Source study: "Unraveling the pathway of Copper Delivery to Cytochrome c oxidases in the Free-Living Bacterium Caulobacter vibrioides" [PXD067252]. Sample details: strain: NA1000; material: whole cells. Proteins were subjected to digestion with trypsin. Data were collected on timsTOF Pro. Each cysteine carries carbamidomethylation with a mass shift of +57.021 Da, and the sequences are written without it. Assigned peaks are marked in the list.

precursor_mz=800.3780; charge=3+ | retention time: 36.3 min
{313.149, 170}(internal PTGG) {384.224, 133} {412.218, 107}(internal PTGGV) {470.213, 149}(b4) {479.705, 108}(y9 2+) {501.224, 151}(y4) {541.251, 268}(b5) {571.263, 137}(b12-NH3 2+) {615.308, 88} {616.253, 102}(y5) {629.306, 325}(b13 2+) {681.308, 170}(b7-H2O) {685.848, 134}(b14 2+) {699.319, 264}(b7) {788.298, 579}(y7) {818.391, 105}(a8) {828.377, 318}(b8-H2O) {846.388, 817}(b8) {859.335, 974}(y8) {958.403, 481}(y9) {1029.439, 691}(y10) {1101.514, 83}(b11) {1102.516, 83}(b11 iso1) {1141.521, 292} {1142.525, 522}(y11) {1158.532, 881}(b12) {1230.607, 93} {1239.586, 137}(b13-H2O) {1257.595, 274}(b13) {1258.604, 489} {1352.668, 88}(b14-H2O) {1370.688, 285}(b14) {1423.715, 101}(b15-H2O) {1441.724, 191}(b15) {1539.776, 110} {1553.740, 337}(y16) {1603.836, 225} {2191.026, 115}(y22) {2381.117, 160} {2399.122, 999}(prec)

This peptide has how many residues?
24 residues.

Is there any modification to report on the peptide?
No, there is none to report.

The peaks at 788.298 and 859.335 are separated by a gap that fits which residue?
Here the gap is 71.037, a match for alanine (A) with its residue mass of 71.037.

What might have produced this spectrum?
HANFAGTFPTGGVLAVAGDDHGCK
P(correct): 0.99

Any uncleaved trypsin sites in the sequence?
No, none.